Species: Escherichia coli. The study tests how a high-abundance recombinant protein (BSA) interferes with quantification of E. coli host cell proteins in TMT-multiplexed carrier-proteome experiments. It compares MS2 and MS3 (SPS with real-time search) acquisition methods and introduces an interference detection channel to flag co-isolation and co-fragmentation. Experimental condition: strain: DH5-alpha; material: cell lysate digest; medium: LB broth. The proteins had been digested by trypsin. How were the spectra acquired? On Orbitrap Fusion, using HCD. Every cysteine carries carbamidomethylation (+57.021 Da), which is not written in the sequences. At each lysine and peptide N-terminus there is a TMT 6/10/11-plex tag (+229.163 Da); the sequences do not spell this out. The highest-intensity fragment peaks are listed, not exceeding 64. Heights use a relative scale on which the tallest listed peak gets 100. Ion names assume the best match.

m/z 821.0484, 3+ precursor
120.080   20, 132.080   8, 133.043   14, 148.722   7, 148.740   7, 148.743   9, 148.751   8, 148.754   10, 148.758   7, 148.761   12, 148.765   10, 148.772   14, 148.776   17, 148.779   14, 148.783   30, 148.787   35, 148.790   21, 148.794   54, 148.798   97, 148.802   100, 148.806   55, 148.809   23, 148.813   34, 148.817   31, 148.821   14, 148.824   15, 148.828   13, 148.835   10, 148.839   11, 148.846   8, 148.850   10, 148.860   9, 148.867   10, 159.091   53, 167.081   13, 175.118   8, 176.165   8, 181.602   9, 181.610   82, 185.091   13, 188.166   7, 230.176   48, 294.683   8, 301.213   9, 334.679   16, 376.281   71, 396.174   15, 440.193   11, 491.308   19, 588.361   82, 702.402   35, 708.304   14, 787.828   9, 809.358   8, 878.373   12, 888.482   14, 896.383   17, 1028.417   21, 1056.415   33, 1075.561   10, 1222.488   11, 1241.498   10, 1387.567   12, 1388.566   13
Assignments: 376.281 y1 +K, 491.308 y2 +D, 588.361 y3 +P, 294.683 y3^2, 702.402 y4 +N, 888.482 y5 +W, 301.213 b1 +A, 708.304 b4 +CCS, 809.358 b5 +T, 896.383 b6 +S, 1056.415 b7 +C, 1387.567 b10 +PSF, 878.373 b6-18, 1222.488 b9-18, 1028.417 a7, 120.080 imm. F, 133.043 imm. C(cam), 159.091 imm. W, 1388.566 b10 isotope
Potential peptides:
* ACCSTSCPSFWWNPDK [99%]
Modifications: only the fixed ones
Molecular formula: C102[13C]8H159N25[15N]2O31S3
Calculated monoisotopic mass: 2460.1067 Da
Precursor error: +6.8 ppm
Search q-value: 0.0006
Source protein: Succinate dehydrogenase iron-sulfur subunit (sdhB, P07014)
Location: 153-168
Taxon: Escherichia coli
Termini: one end was not made by the enzyme